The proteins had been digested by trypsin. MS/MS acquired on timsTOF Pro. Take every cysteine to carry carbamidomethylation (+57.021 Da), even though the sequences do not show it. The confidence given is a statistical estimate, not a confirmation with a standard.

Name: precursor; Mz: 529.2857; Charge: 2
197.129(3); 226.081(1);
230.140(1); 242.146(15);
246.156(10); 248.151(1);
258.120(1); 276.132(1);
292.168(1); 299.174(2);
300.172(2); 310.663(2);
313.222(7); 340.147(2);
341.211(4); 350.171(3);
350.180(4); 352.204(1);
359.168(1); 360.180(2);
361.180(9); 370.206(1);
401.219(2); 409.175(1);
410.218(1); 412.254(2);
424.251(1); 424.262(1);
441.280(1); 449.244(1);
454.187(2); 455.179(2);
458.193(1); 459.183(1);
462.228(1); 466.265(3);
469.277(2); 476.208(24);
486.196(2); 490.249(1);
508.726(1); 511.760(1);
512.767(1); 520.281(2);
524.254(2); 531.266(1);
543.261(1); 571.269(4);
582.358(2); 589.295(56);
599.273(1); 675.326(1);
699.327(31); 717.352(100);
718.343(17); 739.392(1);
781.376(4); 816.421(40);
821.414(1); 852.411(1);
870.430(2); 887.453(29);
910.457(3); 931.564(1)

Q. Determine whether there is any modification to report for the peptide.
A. Negative.

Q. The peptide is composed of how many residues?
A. Its length is 10 residues.

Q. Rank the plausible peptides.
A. GLAVQLDDAR - confident, 99%

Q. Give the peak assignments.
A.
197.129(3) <unknown>; 226.081(1) <unknown>;
230.140(1) <unknown>; 242.146(15) <b3>;
246.156(10) <y2>; 248.151(1) <unknown>;
258.120(1) <unknown>; 276.132(1) <unknown>;
292.168(1) <unknown>; 299.174(2) <unknown>;
300.172(2) <unknown>; 310.663(2) <unknown>;
313.222(7) <unknown>; 340.147(2) <unknown>;
341.211(4) <unknown>; 350.171(3) <y6-H2O++>;
350.180(4) <unknown>; 352.204(1) <unknown>;
359.168(1) <unknown>; 360.180(2) <unknown>;
361.180(9) <y3>; 370.206(1) <unknown>;
401.219(2) <unknown>; 409.175(1) <unknown>;
410.218(1) <unknown>; 412.254(2) <LAVQ internal>;
424.251(1) <unknown>; 424.262(1) <unknown>;
441.280(1) <a5>; 449.244(1) <unknown>;
454.187(2) <unknown>; 455.179(2) <unknown>;
458.193(1) <y4-H2O>; 459.183(1) <y4-NH3>;
462.228(1) <unknown>; 466.265(3) <unknown>;
469.277(2) <b5>; 476.208(24) <y4>;
486.196(2) <unknown>; 490.249(1) <unknown>;
508.726(1) <unknown>; 511.760(1) <unknown>;
512.767(1) <unknown>; 520.281(2) <parent-H2O++>;
524.254(2) <unknown>; 531.266(1) <unknown>;
543.261(1) <unknown>; 571.269(4) <unknown>;
582.358(2) <b6>; 589.295(56) <y5>;
599.273(1) <unknown>; 675.326(1) <unknown>;
699.327(31) <unknown>; 717.352(100) <y6>;
718.343(17) <unknown>; 739.392(1) <unknown>;
781.376(4) <unknown>; 816.421(40) <y7>;
821.414(1) <unknown>; 852.411(1) <unknown>;
870.430(2) <y8-NH3>; 887.453(29) <y8>;
910.457(3) <unknown>; 931.564(1) <unknown>

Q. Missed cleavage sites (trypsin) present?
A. There are none.

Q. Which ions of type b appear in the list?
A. b3, b5 and b6.

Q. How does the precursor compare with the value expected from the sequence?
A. The calculated m/z comes out at 529.2855, for an error of +0.4 ppm.

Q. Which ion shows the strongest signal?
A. m/z 717.352 is identified as y6, representing the last 6 residues (QLDDAR), charge 1+.